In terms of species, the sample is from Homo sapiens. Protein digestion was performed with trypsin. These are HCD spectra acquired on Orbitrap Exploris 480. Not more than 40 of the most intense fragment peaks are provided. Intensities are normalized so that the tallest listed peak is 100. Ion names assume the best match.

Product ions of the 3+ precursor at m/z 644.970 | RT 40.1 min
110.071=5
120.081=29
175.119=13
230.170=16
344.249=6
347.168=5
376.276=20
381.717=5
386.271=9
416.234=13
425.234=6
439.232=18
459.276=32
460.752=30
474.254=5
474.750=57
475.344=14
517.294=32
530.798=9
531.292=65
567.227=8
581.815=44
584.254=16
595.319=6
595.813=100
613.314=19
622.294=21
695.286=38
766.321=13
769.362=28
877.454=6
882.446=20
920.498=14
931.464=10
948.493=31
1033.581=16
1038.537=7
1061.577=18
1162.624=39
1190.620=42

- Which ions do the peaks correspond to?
  y(1) at 175.119, y(3) at 347.168, y(5) at 622.294, y(6) at 769.362, y(7) at 882.446, y(9) at 1038.537, b(2) at 416.234, b(3) at 567.227, b(4) at 695.286, b(5) at 766.321, imm F at 120.081, intact tag at 230.170

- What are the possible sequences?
  [+229.1629]-GEC[+47.9847]QAEGVLFFQGDR - highly likely, 90%

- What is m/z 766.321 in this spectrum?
  What appears at m/z 766.321 is b(5), namely the first 5 residues (GECQA), charge 1+.

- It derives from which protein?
  Hemopexin (HPX, P02790), residues 152 to 166.

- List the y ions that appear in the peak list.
  y1, y3, y5, y6, y7 and y9.